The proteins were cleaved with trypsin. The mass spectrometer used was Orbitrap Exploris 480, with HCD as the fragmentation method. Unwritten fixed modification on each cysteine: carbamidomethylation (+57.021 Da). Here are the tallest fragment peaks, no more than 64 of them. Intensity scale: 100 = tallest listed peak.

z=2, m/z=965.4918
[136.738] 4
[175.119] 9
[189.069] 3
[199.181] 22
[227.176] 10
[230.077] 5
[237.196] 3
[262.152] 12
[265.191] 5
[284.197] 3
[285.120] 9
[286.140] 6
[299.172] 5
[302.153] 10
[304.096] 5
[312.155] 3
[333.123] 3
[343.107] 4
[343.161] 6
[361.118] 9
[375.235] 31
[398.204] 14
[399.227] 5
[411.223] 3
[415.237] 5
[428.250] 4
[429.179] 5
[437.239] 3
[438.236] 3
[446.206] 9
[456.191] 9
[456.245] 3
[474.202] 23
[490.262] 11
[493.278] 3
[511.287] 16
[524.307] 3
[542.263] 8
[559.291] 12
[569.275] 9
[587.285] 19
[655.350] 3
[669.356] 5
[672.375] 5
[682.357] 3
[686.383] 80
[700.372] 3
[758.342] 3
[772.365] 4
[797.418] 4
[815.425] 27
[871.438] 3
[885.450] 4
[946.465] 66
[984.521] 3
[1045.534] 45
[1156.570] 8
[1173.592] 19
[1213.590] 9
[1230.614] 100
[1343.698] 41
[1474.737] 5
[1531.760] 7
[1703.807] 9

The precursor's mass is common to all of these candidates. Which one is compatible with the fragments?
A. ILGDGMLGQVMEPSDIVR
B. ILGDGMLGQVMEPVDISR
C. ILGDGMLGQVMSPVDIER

Answer: B

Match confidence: very high
Peak assignments: 175.119 = y1; 189.069 = internal-GM; 199.181 = a2; 227.176 = b2; 230.077 = internal-GDG; 262.152 = y2; 284.197 = b3; 286.140 = internal-LGD; 299.172 = internal-LGQ; 302.153 = internal-GML; 304.096 = internal-DGM; 312.155 = internal-PVD; 343.161 = internal-LGDG; 361.118 = internal-GDGM; 375.235 = y3; 399.227 = b4; 428.250 = a5; 438.236 = b5-H2O; 456.245 = b5; 490.262 = y4; 559.291 = a6; 569.275 = b6-H2O; 587.285 = b6; 669.356 = y6-NH3; 672.375 = a7; 682.357 = b7-H2O; 686.383 = y6; 700.372 = b7; 797.418 = y7-H2O; 815.425 = y7; 885.450 = b9; 946.465 = y8; 984.521 = b10; 1045.534 = y9; 1156.570 = y10-NH3; 1173.592 = y10; 1213.590 = y11-NH3; 1230.614 = y11; 1343.698 = y12; 1474.737 = y13; 1531.760 = y14; 1703.807 = y16